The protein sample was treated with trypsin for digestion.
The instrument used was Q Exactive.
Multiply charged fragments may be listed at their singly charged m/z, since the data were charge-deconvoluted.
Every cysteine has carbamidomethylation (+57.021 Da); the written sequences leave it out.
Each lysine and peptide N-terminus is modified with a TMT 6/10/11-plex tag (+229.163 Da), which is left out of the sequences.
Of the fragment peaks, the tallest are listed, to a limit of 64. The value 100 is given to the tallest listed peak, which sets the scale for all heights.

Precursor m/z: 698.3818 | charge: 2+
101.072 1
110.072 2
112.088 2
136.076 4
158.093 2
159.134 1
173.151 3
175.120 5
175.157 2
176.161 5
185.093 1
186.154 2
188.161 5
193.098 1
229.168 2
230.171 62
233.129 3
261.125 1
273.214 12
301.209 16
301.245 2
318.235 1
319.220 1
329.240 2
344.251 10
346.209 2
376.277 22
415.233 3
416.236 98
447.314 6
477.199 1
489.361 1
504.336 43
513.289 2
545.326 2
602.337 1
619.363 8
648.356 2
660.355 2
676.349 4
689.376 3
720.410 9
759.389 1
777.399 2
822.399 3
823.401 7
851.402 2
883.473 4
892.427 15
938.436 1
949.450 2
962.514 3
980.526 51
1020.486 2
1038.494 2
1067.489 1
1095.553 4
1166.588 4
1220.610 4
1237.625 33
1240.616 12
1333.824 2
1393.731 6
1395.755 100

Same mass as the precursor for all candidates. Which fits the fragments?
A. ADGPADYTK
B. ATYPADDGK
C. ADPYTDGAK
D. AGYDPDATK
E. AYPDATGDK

Best fit: C
Matching the b and y ions to the spectrum gives 6 for A, 4 for B, 16 for C, 4 for D and 6 for E.

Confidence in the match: almost certain, 99%
Ions assigned:
376.277,y1
447.314,y2
504.336,y3
619.363,y4
720.410,y5
883.473,y6
980.526,y7
1095.553,y8
301.209,b1
416.236,b2
513.289,b3
676.349,b4
777.399,b5
892.427,b6
949.450,b7
1020.486,b8
602.337,y4-17
962.514,y7-18
759.389,b5-18
273.214,a1
648.356,a4
689.376,precursor-18(2+)
1395.755,precursor
233.129,PY-28 internal
261.125,PY internal
477.199,DPYT internal
136.076,immonium Y
230.171,intact tag